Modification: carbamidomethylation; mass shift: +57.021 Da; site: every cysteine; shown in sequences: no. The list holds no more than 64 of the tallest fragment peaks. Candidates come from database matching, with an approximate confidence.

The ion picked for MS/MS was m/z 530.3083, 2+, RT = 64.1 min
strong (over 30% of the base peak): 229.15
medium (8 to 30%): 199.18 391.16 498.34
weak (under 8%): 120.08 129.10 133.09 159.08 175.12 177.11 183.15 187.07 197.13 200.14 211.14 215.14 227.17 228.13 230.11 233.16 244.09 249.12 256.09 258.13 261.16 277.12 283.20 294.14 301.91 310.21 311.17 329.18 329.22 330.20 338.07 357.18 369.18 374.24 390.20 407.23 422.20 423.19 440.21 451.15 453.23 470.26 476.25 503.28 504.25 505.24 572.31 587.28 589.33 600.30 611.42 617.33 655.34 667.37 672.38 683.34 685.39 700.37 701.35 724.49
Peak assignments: 229.15 y2 +PL, 330.20 y3 +T, 227.17 b2 +IL, 374.24 b3 +F, 503.28 b4 +E, 617.33 b5 +N, 211.14 y2-H2O, 600.30 b5-NH3, 199.18 a2, 589.33 a5, 197.13 LT-H2O internal, 200.14 NL-CO internal, 215.14 LT internal, 228.13 NL internal, 233.16 LF-CO internal, 244.09 EN internal, 249.12 FE-CO internal, 261.16 LF internal, 277.12 FE internal, 311.17 NLT-H2O internal, 329.18 NLT internal, 357.18 ENL internal, 390.20 LFE internal, 391.16 FEN internal, 504.25 LFEN internal, 120.08 immonium F
Hits:
  ILFENLTPL (0.99)
Mods: none; Precursor mass error: +0.8 ppm; Share of listed intensity explained: 64%; Bond coverage: 6 of 8; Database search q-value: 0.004; Neutral mass: 1058.602 Da; Cleavage: one end was not made by the enzyme; Order not shown by the fragments: P8-L9

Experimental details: Digestion of the proteins employed trypsin. Spectra were recorded on Q Exactive using HCD fragmentation.